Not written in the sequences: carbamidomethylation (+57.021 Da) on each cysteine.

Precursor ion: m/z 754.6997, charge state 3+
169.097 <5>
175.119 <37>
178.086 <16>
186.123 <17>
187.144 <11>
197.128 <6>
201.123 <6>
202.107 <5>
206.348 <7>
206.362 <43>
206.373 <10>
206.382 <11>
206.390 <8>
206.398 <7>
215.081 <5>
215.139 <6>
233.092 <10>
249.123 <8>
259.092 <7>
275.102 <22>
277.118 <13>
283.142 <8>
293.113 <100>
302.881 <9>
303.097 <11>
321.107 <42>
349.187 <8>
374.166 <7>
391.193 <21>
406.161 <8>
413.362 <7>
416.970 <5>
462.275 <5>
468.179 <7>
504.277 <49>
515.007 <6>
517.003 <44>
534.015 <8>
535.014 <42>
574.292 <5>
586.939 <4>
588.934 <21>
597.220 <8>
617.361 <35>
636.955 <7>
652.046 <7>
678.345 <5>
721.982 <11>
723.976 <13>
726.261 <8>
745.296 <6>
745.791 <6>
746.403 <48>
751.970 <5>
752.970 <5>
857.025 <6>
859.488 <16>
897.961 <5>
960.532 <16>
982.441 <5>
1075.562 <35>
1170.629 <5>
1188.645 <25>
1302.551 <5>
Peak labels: {"175.119": "y1", "391.193": "y3", "504.277": "y4", "617.361": "y5", "746.403": "y6", "859.488": "y7", "960.532": "y8", "1075.562": "y9", "1188.645": "y10", "897.961": "y15(2+)", "321.107": "b2", "468.179": "b3", "597.220": "b4", "726.261": "b5", "1302.551": "b10", "374.166": "y3-NH3", "1170.629": "y10-H2O", "303.097": "b2-H2O", "293.113": "a2", "186.123": "int. GK", "187.144": "int. TI-CO", "197.128": "int. TI-H2O", "215.139": "int. TI", "249.123": "int. FE-CO", "259.092": "int. EE", "277.118": "int. FE", "349.187": "int. YGK", "406.161": "int. FEE"}
Best candidate: (+42.01)-DYFEEYGKIDTIEIITDR
ID confidence: 0.85
Modified residues: acetylation on the N-terminus | Chemical formula: C102H152N22O36 | Calculated mass: 2261.0740 Da | Cleavages seen: 13 of 17 | Protein: Heterogeneous nuclear ribonucleoproteins A2/B1 (Hnrnpa2b1, O88569) | Observed mass: 2261.077 Da | Residues whose order the peaks leave open: D1-Y2, Y6-K8, T16-D17

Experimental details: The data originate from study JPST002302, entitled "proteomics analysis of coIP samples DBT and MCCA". The sample comes from Mus musculus. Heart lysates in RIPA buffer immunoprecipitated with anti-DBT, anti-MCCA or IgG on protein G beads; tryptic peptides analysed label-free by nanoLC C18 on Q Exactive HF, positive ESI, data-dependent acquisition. Sample details: genotype: wild type; treatment: IgG control pull-down. Enzyme: trypsin. Method used for fragmentation: HCD.